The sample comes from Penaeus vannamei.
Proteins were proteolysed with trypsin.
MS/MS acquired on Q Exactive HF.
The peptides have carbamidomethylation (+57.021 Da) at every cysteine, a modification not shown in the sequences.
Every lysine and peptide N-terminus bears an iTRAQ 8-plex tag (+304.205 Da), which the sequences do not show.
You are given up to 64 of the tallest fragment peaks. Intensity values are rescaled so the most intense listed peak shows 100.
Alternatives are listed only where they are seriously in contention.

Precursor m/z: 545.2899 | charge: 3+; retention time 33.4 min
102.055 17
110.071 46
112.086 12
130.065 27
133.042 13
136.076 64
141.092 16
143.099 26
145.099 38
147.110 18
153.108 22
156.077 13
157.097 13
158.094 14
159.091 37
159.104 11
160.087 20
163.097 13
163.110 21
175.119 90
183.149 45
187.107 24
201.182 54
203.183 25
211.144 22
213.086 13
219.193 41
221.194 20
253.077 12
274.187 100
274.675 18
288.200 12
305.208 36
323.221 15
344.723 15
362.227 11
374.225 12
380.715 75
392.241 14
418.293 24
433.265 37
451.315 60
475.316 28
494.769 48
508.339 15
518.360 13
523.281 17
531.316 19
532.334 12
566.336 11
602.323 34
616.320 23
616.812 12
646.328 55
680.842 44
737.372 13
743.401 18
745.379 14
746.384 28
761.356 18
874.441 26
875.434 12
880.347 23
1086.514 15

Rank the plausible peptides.
SRPDIDGWEVR, very high

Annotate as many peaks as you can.
102.055	immonium E
112.086	immonium R-NH3
158.094	y1-NH3
159.091	immonium W
175.119	y1
274.187	y2
274.675	b2^2
380.715	b4^2
392.241	b1
494.769	b6^2
523.281	b7^2
531.316	b2-NH3
616.320	b8^2
646.328	y5
680.842	b9^2
743.401	b4-NH3
761.356	y6
874.441	y7
1086.514	y9

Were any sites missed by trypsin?
No missed sites.